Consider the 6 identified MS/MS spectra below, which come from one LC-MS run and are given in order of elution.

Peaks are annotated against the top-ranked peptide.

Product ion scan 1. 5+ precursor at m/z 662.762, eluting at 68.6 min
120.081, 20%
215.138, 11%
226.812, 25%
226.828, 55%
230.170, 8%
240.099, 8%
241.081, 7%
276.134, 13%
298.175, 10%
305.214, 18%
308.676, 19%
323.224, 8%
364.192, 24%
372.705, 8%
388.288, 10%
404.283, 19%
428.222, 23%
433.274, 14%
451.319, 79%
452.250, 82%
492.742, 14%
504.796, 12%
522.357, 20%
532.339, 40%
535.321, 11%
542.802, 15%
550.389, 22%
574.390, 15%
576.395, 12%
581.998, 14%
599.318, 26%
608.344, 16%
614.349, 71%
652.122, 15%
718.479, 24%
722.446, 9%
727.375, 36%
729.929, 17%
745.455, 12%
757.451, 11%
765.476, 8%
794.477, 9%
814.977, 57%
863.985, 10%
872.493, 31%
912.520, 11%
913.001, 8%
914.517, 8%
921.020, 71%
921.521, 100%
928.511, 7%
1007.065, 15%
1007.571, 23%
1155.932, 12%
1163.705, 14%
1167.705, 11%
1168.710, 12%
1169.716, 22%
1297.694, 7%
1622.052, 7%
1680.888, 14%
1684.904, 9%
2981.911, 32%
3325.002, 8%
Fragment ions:
451.319  y1 +K(+304.21)
550.389  y2 +V
729.929  y10²⁺
814.977  y12²⁺ +GL
872.493  y13²⁺ +N(+0.98)
581.998  y13³⁺
921.020  y14²⁺ +P
614.349  y14³⁺
1007.065  y16²⁺ +TA
452.250  b1 +(+304.21)-M(+15.99)
599.318  b2 +F
727.375  b3 +Q
863.985  y13-NH3²⁺
535.321  b2-CH4SO
215.138  int. TI
276.134  int. FQ
120.081  F immonium
305.214  cleaved tag
921.521  y14²⁺ iso1
1007.571  y16²⁺ iso1
ID: (+304.21)-M(+15.99)FQQEVTITAPN(+0.98)GLHTRPAAQFVK(+304.21)
Match probability: 0.90

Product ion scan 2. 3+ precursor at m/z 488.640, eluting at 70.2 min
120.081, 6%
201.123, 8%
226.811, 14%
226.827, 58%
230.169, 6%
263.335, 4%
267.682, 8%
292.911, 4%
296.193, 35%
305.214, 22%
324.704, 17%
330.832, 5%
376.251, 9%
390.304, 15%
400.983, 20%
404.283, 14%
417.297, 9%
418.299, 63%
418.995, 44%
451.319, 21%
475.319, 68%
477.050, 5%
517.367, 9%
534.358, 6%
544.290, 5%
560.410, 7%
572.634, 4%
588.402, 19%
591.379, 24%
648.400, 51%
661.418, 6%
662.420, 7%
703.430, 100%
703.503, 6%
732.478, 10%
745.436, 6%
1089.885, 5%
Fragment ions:
451.319  y1 +K(+304.21)
534.358  y2 +T(-18.01)
267.682  y2²⁺
591.379  y3 +G
296.193  y3²⁺
648.400  y4 +G
324.704  y4²⁺
418.299  b1 +(+304.21)-I
475.319  b2 +G
588.402  b3 +I
703.430  b4 +D
390.304  a1
560.410  a3
305.214  cleaved tag
ID: (+304.21)-IGIDLGGT(-18.01)K(+304.21)
Match probability: 0.85
Alternative assignments: another sequence or form (confidence 0.15)

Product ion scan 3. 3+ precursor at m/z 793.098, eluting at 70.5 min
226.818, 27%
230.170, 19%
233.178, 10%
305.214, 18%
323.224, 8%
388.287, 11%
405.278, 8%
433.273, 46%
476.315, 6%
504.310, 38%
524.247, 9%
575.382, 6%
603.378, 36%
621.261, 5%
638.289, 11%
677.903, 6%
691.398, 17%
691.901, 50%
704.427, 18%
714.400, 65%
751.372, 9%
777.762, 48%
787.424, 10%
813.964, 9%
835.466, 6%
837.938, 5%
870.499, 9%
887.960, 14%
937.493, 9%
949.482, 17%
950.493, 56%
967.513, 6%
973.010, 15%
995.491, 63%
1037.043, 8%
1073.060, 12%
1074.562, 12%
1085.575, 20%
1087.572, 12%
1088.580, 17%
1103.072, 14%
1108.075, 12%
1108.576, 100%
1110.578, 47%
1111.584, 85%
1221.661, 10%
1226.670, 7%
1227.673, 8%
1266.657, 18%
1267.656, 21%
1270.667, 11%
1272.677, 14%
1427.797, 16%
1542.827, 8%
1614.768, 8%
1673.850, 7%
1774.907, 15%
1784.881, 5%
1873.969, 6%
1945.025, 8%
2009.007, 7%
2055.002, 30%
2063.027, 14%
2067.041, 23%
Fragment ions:
524.247  y4
638.289  y5 +N
751.372  y6 +L
995.491  y8 +PF
1427.797  y9 +K(+304.21)
714.400  y9²⁺
1542.827  y10 +D
1673.850  y11 +M
1774.907  y12 +T
887.960  y12²⁺
1873.969  y13 +V
937.493  y13²⁺
1945.025  y14 +A
973.010  y14²⁺
433.273  b1 +(+304.21)-Q
504.310  b2 +A
603.378  b3 +V
704.427  b4 +T
835.466  b5 +M
950.493  b6 +D
691.901  b7²⁺ +K(+304.21)
813.964  b9²⁺ +PF
870.499  b10²⁺ +L
621.261  y5-NH3
405.278  a1
476.315  a2
575.382  a3
787.424  p-NH3³⁺
305.214  cleaved tag
ID: (+304.21)-QAVTMDK(+304.21)PFLNAYS(+27.99)R
Match probability: 0.85
Alternative assignments: another sequence or form (confidence 0.15)

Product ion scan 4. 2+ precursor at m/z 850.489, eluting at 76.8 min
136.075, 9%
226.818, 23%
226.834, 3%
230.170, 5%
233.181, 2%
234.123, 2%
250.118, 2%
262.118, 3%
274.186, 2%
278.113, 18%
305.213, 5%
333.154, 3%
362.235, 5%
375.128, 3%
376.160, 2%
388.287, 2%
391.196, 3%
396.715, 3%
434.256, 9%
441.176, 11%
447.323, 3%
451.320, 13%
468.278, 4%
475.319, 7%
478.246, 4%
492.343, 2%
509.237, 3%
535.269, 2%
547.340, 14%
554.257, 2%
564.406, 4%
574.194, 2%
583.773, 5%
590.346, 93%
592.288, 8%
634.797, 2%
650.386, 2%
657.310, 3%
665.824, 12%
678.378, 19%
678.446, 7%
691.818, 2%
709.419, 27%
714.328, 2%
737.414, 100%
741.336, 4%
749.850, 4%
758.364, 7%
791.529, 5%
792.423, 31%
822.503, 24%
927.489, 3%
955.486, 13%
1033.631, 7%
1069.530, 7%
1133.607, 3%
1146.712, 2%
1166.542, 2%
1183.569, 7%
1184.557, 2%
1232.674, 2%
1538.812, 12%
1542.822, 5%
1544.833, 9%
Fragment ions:
451.320  y1 +K(+304.21)
564.406  y2 +I
678.446  y3 +N
791.529  y4 +L
1033.631  y6 +NQ
1146.712  y7 +I
278.113  b2 +YN
441.176  b3 +Y
554.257  b4 +L
250.118  a2
136.075  Y immonium
305.213  cleaved tag
ID: YNYLINQLNIK(+304.21)
Match probability: 0.90

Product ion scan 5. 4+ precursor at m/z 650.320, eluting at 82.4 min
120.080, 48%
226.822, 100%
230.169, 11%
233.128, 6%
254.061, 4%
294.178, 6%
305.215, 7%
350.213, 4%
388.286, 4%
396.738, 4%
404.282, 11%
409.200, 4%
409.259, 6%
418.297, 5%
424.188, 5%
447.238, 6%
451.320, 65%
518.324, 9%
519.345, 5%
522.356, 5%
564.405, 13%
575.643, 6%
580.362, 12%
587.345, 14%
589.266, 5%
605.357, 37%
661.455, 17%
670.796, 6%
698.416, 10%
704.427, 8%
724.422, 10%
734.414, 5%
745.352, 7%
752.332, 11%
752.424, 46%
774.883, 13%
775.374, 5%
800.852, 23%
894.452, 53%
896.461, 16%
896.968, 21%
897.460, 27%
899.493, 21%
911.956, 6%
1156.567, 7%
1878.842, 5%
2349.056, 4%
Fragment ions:
451.320  y1 +K(+304.21)
580.362  y2 +E
724.422  y4 +GS
589.266  y8²⁺
670.796  y9²⁺ +Y
752.332  y10²⁺ +Y
800.852  y11²⁺ +P
404.282  b1 +(+304.21)-V
518.324  b2 +N
605.357  b3 +S
752.424  b4 +F
899.493  b5 +F
587.345  b3-H2O
734.414  b4-H2O
424.188  int. PYY
120.080  F immonium
305.215  cleaved tag
ID: (+304.21)-VNSFFVPYYNDDSGSEK(+304.21) and a sodium ion in place of a proton (+21.982 Da), position not fixed by the fragments
Match probability: 0.90

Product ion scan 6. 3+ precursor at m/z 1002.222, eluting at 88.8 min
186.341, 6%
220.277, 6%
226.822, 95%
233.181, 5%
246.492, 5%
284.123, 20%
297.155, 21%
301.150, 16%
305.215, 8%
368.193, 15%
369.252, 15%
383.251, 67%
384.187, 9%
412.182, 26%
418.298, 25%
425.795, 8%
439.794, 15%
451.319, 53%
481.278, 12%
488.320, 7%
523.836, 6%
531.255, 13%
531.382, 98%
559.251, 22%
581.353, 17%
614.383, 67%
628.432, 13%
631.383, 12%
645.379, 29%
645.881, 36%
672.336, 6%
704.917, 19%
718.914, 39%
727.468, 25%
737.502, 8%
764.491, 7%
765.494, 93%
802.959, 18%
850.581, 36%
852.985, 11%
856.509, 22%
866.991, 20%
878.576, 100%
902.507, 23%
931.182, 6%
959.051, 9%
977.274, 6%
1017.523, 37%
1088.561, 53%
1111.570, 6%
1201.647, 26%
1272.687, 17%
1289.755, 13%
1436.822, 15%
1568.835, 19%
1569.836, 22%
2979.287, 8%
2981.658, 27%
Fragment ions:
451.319  y1 +K(+304.21)
614.383  y2 +Y
727.468  y3 +L
856.509  y4 +E
418.298  b1 +(+304.21)-L
531.382  b2 +L
628.432  b3 +P
765.494  b4 +H
383.251  b4²⁺
878.576  b5 +I
439.794  b5²⁺
488.320  b6²⁺ +P
523.836  b7²⁺ +A
581.353  b8²⁺ +D
1289.755  b9 +Q
645.379  b9²⁺
1436.822  b10 +F
718.914  b10²⁺
802.959  b12²⁺ +PA
866.991  b13²⁺ +Q
902.507  b14²⁺ +A
959.051  b15²⁺ +L
1111.570  y17-NH3²⁺
737.502  a4
850.581  a5
284.123  int. PAD
297.155  int. PAQ
368.193  int. PAQA
412.182  int. PADQ
481.278  int. PAQAL
559.251  int. PADQF
305.215  cleaved tag
645.881  b9²⁺ iso1
ID: (+304.21)-LLPHIPADQFPAQALAC(+57.02)ELYK(+304.21) selected as M+1
Match probability: 0.99

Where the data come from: Digestion of the proteins employed trypsin. Data were collected on Orbitrap Fusion Lumos.